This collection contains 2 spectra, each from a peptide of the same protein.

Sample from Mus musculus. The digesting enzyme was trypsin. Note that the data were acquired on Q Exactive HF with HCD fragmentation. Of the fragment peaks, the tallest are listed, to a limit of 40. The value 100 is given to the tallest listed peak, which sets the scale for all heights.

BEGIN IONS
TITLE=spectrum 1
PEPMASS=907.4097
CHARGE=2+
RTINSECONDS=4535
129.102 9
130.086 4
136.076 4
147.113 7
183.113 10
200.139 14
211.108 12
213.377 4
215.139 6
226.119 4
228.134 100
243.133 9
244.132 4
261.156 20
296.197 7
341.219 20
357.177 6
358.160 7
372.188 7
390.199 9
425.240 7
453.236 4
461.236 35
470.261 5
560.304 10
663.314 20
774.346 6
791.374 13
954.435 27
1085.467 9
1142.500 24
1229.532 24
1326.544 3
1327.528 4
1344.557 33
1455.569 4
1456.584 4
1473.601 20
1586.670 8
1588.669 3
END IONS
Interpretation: LNLEDSGMYQCVAENK
Posterior probability: 99%
Competing matches: none in contention
Marked peaks:
129.10  y1-H2O
130.09  y1-NH3
136.08  imm Y
147.11  y1
200.14  a2
211.11  b2-NH3
215.14  internal-LE-CO
228.13  b2
243.13  internal-LE
244.13  y2-NH3
261.16  y2
341.22  b3
357.18  internal-NLE
358.16  internal-LED
372.19  y3-H2O
390.20  y3
453.24  b4-NH3
461.24  y4
470.26  b4
560.30  y5
663.31  y6
774.35  y7-NH3
791.37  y7
954.44  y8
1085.47  y9
1142.50  y10
1229.53  y11
1326.54  y12-H2O
1327.53  y12-NH3
1344.56  y12
1456.58  y13-NH3
1473.60  y13
1586.67  y14

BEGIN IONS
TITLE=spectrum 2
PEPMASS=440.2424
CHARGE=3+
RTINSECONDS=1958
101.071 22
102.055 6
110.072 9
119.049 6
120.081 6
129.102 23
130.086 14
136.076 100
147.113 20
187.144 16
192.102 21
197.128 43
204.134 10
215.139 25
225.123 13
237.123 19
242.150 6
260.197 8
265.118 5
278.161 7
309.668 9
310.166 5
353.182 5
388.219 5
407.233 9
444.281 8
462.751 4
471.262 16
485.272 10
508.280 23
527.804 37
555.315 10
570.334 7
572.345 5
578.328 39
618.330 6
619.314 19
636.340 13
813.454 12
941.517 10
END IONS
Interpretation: YTLQARTPPSGK
Posterior probability: 99%
Competing matches: none in contention
Marked peaks:
101.07  imm Q
129.10  y1-H2O
130.09  y1-NH3
136.08  imm Y
147.11  y1
187.14  internal-TL-CO
197.13  internal-TL-H2O
204.13  y2
215.14  internal-TL
237.12  a2
242.15  internal-LQ
265.12  b2
388.22  y4
407.23  y8²⁺
462.75  y9-NH3²⁺
471.26  y9²⁺
485.27  y5
527.80  y10²⁺
578.33  y11²⁺
813.45  y8
941.52  y9

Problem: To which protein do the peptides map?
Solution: Contactin-2 (Cntn2, Q61330).

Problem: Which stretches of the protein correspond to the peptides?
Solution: LNLEDSGMYQCVAENK (387-402), YTLQARTPPSGK (643-654).

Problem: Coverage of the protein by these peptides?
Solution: 28 out of 1040 residues (3%).